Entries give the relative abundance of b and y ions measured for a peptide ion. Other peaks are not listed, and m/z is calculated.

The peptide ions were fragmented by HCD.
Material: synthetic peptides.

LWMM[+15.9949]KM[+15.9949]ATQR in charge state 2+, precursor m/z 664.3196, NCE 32
175.119  0.289 y1; 300.171  1.000 b2; 303.178  0.089 y2; 404.225  0.178 y3; 431.211  0.111 b3; 449.218  0.111 y7^2+; 475.262  0.333 y4; 514.738  0.600 y8^2+; 578.247  0.044 b4; 607.778  0.378 y9^2+;
622.298  0.333 y5; 750.393  0.311 y6; 897.428  0.178 y7; 1028.469  0.311 y8

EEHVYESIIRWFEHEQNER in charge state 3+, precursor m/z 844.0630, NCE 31
175.119  0.080 y1; 259.092  0.010 b2; 396.151  0.440 b3; 406.686  0.030 y6^2+; 495.220  0.150 b4; 546.263  0.060 y4; 658.283  0.030 b5; 675.306  0.020 y5; 715.832  0.050 y10^2+; 772.374  0.050 y11^2+;
787.326  0.010 b6; 812.365  0.080 y6; 828.916  0.040 y12^2+; 872.432  0.200 y13^2+; 928.442  0.030 b14^2+; 936.953  0.230 y14^2+; 941.407  0.040 y7; 1018.485  1.000 y15^2+; 1068.019  0.440 y16^2+; 1136.548  0.070 y17^2+;
1274.555  0.020 y9

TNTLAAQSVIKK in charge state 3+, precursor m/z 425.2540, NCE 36
147.113  0.500 y1; 216.098  0.930 b2; 275.208  1.000 y2; 317.146  0.240 b3; 351.729  0.030 y6^2+; 387.248  0.100 y7^2+; 388.292  0.690 y3; 422.766  0.120 y8^2+; 430.230  0.030 b4; 487.360  0.260 y4;
501.267  0.080 b5; 572.304  0.030 b6; 574.392  0.720 y5; 702.451  0.250 y6; 773.488  0.410 y7; 844.525  0.610 y8; 957.609  0.080 y9

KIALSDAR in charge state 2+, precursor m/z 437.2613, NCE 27
175.119  0.050 y1; 242.186  0.070 b2; 246.156  0.150 y2; 313.223  0.020 b3; 361.183  0.010 y3; 426.307  0.020 b4; 448.215  0.120 y4; 561.299  0.150 y5; 628.366  0.030 b6; 632.336  1.000 y6;
745.420  0.400 y7

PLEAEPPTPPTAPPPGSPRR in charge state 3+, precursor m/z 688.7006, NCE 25
175.119  0.015 y1; 211.144  0.149 b2; 340.187  0.134 b3; 411.224  0.090 b4; 432.246  0.075 y8^2+; 540.266  0.358 b5; 615.341  0.060 y12^2+; 637.319  0.030 b6; 714.391  0.060 y14^2+; 762.918  1.000 y15^2+;
827.439  0.090 y16^2+; 835.420  0.015 b8; 862.958  0.164 y17^2+; 927.479  0.299 y18^2+; 945.491  0.209 b19^2+; 984.021  0.045 y19^2+

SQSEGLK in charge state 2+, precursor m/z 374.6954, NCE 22
147.113  0.060 y1; 216.098  0.340 b2; 260.197  0.010 y2; 303.130  0.020 b3; 317.218  0.070 y3; 331.179  0.050 y6^2+; 446.261  0.050 y4; 533.293  1.000 y5; 661.352  0.050 y6

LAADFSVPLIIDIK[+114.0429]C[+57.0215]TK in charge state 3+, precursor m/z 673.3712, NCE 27
147.113  0.030 y1; 185.128  0.610 b2; 248.160  0.020 y2; 256.166  0.090 b3; 371.193  0.110 b4; 382.210  0.040 y5^2+; 408.191  0.110 y3; 439.724  0.030 y6^2+; 496.266  0.120 y7^2+; 518.261  0.050 b5;
552.808  0.050 y8^2+; 605.293  0.030 b6; 650.329  0.190 y4; 657.876  1.000 y10^2+; 704.361  0.130 b7; 707.410  0.140 y11^2+; 750.926  0.090 y12^2+; 763.413  0.130 y5; 801.414  0.030 b8; 824.461  0.080 y13^2+;
878.440  0.400 y6; 881.974  0.050 y14^2+; 914.498  0.090 b9; 917.493  0.090 y15^2+; 953.011  0.040 y16^2+; 991.524  0.400 y7; 1027.582  0.020 b10; 1104.608  0.160 y8; 1217.692  0.040 y9; 1314.745  0.740 y10;
1413.813  0.020 y11; 1500.845  0.010 y12

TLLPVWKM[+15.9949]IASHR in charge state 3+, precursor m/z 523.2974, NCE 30
175.119  0.060 y1; 215.139  0.580 b2; 312.178  0.020 y2; 328.223  0.060 b3; 399.210  0.080 y3; 429.734  0.040 y7^2+; 470.247  0.080 y4; 522.774  0.230 y8^2+; 572.308  0.090 y9^2+; 583.331  0.080 y5;
620.835  1.000 y10^2+; 677.377  0.440 y11^2+; 730.366  0.100 y6; 733.919  0.020 y12^2+; 858.461  0.070 y7; 1044.541  0.060 y8

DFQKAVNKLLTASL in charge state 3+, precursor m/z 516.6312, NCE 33
132.102  1.000 y1; 219.134  0.770 y2; 263.103  0.190 b2; 290.171  0.070 y3; 391.161  0.150 b3; 391.219  0.030 y4; 466.253  0.030 b8^2+; 504.303  0.020 y5; 519.256  0.060 b4; 522.795  0.080 b9^2+;
579.338  0.110 b10^2+; 590.293  0.180 b5; 617.387  0.030 y6; 629.861  0.050 b11^2+; 665.380  0.070 b12^2+; 689.362  0.170 b6; 708.896  0.070 b13^2+; 803.405  0.060 b7; 859.525  0.020 y8; 931.500  0.020 b8;
1157.668  0.010 b10

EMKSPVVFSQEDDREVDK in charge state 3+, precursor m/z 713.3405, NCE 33
147.113  0.210 y1; 261.090  0.050 b2; 262.140  0.180 y2; 323.680  0.070 y5^2+; 361.208  0.050 y3; 381.193  0.090 y6^2+; 389.185  0.040 b3; 438.707  0.030 y7^2+; 476.217  0.150 b4; 490.251  0.020 y4;
503.228  0.020 y8^2+; 567.257  0.050 y9^2+; 610.773  0.150 y10^2+; 646.352  0.100 y5; 672.339  0.040 b6; 684.307  0.210 y11^2+; 733.842  0.260 y12^2+; 761.379  0.110 y6; 771.407  0.050 b7; 783.376  0.130 y13^2+;
831.902  1.000 y14^2+; 875.418  0.660 y15^2+; 876.406  0.230 y7; 939.466  0.250 y16^2+; 996.454  0.040 b17^2+; 1004.986  0.010 y17^2+; 1005.448  0.140 y8; 1133.507  0.100 y9; 1220.539  0.240 y10; 1367.607  0.220 y11;
1466.676  0.090 y12; 1565.744  0.010 y13

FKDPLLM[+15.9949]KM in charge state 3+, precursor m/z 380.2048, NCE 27
150.058  0.070 y1; 196.102  0.050 b3^2+; 244.629  0.050 b4^2+; 269.640  0.110 y4^2+; 276.171  0.160 b2; 278.153  0.770 y2; 374.708  0.030 y6^2+; 391.198  0.580 b3; 425.189  0.730 y3; 488.250  0.610 b4;
496.269  0.060 y8^2+; 538.273  1.000 y4; 601.334  0.330 b5; 651.357  0.040 y5; 714.419  0.020 b6; 748.410  0.060 y6

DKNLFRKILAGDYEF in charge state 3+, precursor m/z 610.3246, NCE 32
166.086  1.000 y1; 244.129  0.060 b2; 295.129  0.020 y2; 358.172  0.050 b3; 471.256  0.030 b4; 508.306  0.040 b8^2+; 564.848  0.070 b9^2+; 600.367  0.050 b10^2+; 618.325  0.040 b5; 628.877  0.070 b11^2+;
686.391  0.470 b12^2+; 767.922  0.320 b13^2+; 774.426  0.020 b6; 793.422  0.020 y13^2+; 832.444  0.330 b14^2+; 1015.605  0.050 b8; 1128.689  0.040 b9

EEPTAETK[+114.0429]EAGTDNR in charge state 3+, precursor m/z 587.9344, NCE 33
175.119  0.050 y1; 253.122  0.010 y4^2+; 259.092  0.260 b2; 289.162  0.490 y2; 317.151  0.020 y6^2+; 404.189  0.130 y3; 502.741  0.100 y8^2+; 505.237  0.190 y4; 528.230  0.020 b5; 553.265  0.190 y9^2+;
562.258  1.000 y5; 617.787  0.050 y10^2+; 633.295  0.900 y6; 653.305  0.140 y11^2+; 657.273  0.010 b6; 703.829  0.160 y12^2+; 752.355  0.800 y13^2+; 762.338  0.630 y7; 1000.458  0.010 b8; 1004.476  0.140 y8;
1105.523  0.150 y9; 1234.566  0.100 y10; 1305.603  0.100 y11; 1406.651  0.020 y12